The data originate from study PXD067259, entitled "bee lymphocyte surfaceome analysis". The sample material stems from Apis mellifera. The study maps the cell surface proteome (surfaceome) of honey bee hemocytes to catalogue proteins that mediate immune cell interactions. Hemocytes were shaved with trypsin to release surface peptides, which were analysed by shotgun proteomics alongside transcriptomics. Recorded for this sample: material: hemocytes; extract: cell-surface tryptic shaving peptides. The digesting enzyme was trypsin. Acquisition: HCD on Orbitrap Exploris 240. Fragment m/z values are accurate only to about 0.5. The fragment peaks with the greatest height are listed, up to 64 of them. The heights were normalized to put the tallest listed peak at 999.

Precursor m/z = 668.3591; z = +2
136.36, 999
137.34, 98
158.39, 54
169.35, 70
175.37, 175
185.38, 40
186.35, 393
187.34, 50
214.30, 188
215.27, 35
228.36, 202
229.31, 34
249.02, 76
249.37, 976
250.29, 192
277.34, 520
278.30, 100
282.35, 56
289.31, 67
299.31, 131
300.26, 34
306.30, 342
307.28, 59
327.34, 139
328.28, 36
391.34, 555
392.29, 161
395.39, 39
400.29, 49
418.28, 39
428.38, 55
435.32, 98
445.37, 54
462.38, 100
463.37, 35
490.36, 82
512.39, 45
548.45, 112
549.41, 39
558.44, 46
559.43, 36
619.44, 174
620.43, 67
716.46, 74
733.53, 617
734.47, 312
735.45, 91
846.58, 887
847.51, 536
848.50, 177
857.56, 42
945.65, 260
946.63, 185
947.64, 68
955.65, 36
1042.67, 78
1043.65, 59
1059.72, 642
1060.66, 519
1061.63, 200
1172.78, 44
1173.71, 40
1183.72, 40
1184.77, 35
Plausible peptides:
- YLNVINALEMR - 0.99
Elemental formula: C59H98N16O17S | Mass error: +1.5 ppm | Bonds covered: 10 of 10 | Organism: Apis mellifera
What each peak is: {"y1": 175.37, "a2": 249.37, "b2": 277.34, "y2-NH3": 289.31, "y2": 306.30, "b3": 391.34, "b3 M+1": 392.29, "y3-NH3": 418.28, "y3": 435.32, "a4": 462.38, "b4": 490.36, "y4": 548.45, "y4 M+1": 549.41, "y5": 619.44, "y5 M+1": 620.43, "y6-NH3": 716.46, "y6": 733.53, "y6 M+1": 734.47, "y7": 846.58, "y7 M+1": 847.51, "y8": 945.65, "y8 M+1": 946.63, "y9-NH3": 1042.67, "y9-NH3 M+1": 1043.65, "y9": 1059.72, "y9 M+1": 1060.66, "y10": 1172.78, "y10 M+1": 1173.71}